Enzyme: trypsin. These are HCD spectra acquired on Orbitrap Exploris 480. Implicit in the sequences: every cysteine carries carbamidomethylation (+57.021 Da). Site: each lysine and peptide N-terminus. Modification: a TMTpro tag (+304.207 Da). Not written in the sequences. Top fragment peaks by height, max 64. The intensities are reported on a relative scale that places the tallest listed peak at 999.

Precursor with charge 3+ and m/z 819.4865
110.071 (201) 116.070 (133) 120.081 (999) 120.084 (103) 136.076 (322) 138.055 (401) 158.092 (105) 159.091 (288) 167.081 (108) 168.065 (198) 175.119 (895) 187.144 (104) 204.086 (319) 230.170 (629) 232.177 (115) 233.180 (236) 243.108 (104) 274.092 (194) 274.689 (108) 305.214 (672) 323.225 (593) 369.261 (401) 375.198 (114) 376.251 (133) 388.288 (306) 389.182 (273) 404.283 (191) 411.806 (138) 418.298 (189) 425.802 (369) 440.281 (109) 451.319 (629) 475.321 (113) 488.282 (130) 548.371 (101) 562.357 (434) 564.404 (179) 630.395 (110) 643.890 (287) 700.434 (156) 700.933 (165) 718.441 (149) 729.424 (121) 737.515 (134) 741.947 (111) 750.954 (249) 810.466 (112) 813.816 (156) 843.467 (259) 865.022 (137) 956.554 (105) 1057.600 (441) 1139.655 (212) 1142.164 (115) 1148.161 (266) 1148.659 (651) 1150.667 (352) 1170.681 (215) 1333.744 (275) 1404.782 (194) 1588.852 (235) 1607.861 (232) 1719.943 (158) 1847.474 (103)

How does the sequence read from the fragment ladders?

Neutral precursor mass: 2455.438 Da, from m/z 819.4865 at charge 3+.

From a start of water plus a proton (19.018), the y ions read from the C-terminal end:
y1 175.119: +156.101 = R
y3 375.198: +200.079 = possibly A + E
y4 488.282: +113.084 = L/I
y6 729.424: +241.142 = possibly L/I + Q
y7 843.467: +114.043 = N
y8 956.554: +113.087 = L/I
y9 1057.600: +101.046 = T
y10 1170.681: +113.081 = L/I
y11 1333.744: +163.063 = Y
y12 1404.782: +71.038 = A
y? 1719.943: +315.161 = an open gap
Whole peptide (MH+) minus the last y ion: 736.50 = K(+304.21) with the terminal +304.21

From these steps alone: K{315.161}AYLTLN{241.142}L{200.079}R. L = Leu or Ile.

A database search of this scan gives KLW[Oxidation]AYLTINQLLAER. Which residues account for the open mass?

315.161: LW[Oxidation], 315.158 by calculation
241.142: QL, 241.143 by calculation
200.079: AE, 200.080 by calculation
Total: 2455.445 Da calculated, 2455.438 Da from the precursor.

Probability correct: 90%
Assigned peaks:
mz,ion
136.076,immonium Y
158.092,y1-NH3+
159.091,immonium W
175.119,y1+
305.214,cleaved tag
369.261,b1++
375.198,y3+
425.802,b2++
488.282,y4+
562.357,b4++
643.890,b5++
700.434,b6++
700.933,b6++ iso1
729.424,y6+
737.515,b1+
741.947,b7-H2O++
750.954,b7++
813.816,parent-NH3+++
843.467,y7+
956.554,y8+
1057.600,y9+
1170.681,y10+
1333.744,y11+
1404.782,y12+
1588.852,y13-H2O+
1719.943,y14+